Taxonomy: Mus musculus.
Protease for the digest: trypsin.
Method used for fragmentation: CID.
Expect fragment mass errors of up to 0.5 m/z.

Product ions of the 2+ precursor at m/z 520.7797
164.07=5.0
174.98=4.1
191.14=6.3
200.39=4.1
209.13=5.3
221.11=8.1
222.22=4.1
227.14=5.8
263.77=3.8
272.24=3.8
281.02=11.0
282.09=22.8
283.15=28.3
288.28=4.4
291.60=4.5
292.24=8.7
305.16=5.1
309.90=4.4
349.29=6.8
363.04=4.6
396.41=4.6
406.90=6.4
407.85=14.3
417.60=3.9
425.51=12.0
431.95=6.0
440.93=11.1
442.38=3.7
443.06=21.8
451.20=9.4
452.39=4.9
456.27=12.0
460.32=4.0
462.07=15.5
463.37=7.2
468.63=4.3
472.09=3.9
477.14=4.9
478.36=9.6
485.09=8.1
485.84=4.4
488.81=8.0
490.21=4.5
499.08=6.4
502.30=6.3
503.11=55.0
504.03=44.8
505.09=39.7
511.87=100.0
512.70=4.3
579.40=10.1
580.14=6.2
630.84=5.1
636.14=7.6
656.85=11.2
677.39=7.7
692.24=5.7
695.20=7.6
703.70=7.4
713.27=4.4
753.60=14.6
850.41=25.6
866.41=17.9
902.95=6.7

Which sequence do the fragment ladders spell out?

The precursor at m/z 520.7797, charge 2+, has a neutral mass of 1039.545 Da.

The y ladder begins at 19.018 (water plus a proton) and is read from the C-terminus:
y1 174.98: +155.96 = R
y2 288.28: +113.30 = L/I
y3 451.20: +162.92 = Y
y4 579.40: +128.20 = K/Q
y5 692.24: +112.84 = L/I
y7 850.41: +158.17 = a gap that fits A + S, or G + T (order open)
Intact peptide (MH+) less the final y ion: 190.14 = residues left unassigned

The b ions, taken from the N-terminus, build up from a proton (1.007):
b? 191.14: +190.13 = residues left unassigned
b? 292.24: +101.10 = T
b? 349.29: +57.05 = G
b? 462.07: +112.78 = L/I
b? 866.41: +404.34 = residues left unassigned
How far from the last b ion to MH+ minus water? 156.13 = R

So far the sequence reads <190.13>TGL(K/Q)YLR, with masses in place of the unread parts. Any L could be I.

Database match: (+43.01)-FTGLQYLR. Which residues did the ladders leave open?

(+43.01)-F weighs 190.074, for the gap of 190.13.
Peptide mass: 1039.545 Da (calculated).

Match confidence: probable, 90%
Fragment ions:
- y1, 174.98
- y2, 288.28
- y3, 451.20
- y4, 579.40
- y5, 692.24
- y7, 850.41
- b1, 191.14
- b2, 292.24
- b3, 349.29
- b4, 462.07
- b7, 866.41
- precursor-H2O^2, 511.87